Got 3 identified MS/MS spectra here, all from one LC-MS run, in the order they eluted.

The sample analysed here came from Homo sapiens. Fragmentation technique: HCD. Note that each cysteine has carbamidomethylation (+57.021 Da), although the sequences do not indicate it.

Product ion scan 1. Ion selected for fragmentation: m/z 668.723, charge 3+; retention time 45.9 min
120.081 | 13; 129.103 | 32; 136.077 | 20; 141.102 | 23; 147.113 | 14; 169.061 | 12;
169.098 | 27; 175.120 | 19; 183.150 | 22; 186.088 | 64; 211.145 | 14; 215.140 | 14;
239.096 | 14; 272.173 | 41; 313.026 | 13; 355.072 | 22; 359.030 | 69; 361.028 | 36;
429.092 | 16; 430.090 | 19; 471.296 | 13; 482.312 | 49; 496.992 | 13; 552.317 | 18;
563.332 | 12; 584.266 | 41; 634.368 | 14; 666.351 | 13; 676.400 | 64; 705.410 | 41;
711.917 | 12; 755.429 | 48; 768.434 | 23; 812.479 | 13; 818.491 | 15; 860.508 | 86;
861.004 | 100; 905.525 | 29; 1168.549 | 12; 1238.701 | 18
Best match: GQVPLSAPPLPPRPDLPPR (confidence 90%)
Peak labels:
169.06: b2-NH3
175.12: y1
186.09: b2
272.17: y2
482.31: y4
676.40: y12^2
711.92: y13^2
755.43: y14^2
860.51: y16^2
861.00: y16^2 iso1

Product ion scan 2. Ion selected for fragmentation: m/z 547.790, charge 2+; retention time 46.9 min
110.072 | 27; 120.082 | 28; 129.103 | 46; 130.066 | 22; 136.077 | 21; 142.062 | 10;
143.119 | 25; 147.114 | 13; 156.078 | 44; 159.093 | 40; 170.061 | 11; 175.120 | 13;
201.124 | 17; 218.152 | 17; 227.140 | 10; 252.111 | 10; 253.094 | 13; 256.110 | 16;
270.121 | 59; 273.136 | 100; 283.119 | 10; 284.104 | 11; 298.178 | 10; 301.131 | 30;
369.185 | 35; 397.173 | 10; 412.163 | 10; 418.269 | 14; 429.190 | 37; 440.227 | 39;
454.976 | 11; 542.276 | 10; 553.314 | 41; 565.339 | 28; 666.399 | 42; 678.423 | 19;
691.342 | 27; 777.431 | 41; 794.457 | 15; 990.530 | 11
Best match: NWQLLAVNH (confidence 90%)
Peak labels:
110.07: imm(H)
156.08: y1
159.09: imm(W)
252.11: y2-H2O
253.09: y2-NH3
270.12: y2
273.14: a2
283.12: b2-H2O
284.10: b2-NH3
301.13: b2
412.16: b3-NH3
429.19: b3
440.23: y4
542.28: b4
553.31: y5
666.40: y6
777.43: y7-NH3
794.46: y7

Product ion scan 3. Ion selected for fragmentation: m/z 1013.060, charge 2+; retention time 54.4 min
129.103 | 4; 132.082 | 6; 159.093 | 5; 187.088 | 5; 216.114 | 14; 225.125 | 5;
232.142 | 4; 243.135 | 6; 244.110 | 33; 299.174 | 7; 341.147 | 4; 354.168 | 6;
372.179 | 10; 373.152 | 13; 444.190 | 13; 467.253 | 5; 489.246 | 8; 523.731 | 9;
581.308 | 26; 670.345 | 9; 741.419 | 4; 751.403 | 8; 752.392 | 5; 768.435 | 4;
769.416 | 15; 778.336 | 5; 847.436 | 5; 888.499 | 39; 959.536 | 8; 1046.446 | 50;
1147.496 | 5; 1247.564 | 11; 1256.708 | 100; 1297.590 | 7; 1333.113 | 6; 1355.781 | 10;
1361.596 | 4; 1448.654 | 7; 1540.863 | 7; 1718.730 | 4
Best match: ELELGQVPLSAPPLPPRPD (confidence 90%)
Peak labels:
225.13: b2-H2O
243.14: b2
299.17: internal LGQ
354.17: b3-H2O
372.18: b3
467.25: b4-H2O
581.31: y5
670.35: b6
741.42: a7
751.40: b7-H2O
752.39: b7-NH3
769.42: b7
888.50: y8
959.54: y9
1256.71: y12
1355.78: y13
1540.86: y15